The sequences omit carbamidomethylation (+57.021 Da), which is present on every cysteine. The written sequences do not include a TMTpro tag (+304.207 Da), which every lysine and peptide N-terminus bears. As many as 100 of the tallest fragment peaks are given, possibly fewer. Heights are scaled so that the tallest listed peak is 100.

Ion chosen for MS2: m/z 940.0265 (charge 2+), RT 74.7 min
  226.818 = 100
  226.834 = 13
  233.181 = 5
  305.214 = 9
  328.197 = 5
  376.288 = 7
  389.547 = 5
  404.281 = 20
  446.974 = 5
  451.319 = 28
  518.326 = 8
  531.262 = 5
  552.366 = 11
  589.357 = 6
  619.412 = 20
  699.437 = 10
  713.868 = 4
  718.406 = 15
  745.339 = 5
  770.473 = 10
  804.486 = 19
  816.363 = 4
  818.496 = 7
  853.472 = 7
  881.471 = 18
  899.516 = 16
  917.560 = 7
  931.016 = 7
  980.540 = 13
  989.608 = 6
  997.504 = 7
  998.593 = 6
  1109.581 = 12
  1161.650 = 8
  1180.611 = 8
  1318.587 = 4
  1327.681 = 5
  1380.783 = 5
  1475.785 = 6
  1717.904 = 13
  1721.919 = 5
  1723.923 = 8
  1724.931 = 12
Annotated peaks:
* 305.214 = intact tag
* 376.288 = a1
* 404.281 = b1
* 451.319 = y1
* 518.326 = b2
* 552.366 = y2
* 589.357 = b3
* 699.437 = y3
* 718.406 = b4
* 770.473 = y4
* 853.472 = a5
* 881.471 = b5
* 899.516 = y5
* 931.016 = precursor-H2O 2+
* 980.540 = b6
* 998.593 = y6
* 1109.581 = b7
* 1161.650 = y7
* 1180.611 = b8
* 1327.681 = b9
* 1475.785 = y10
Assignment: VNAEYVEAFTK [99%]
Molecular formula: C74[13C]14H137N15[15N]4O25; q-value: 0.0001; Observed mass: 1878.038 Da; Order taken from the database: none

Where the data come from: Proteins were proteolysed with trypsin. The data come from Orbitrap Fusion Lumos.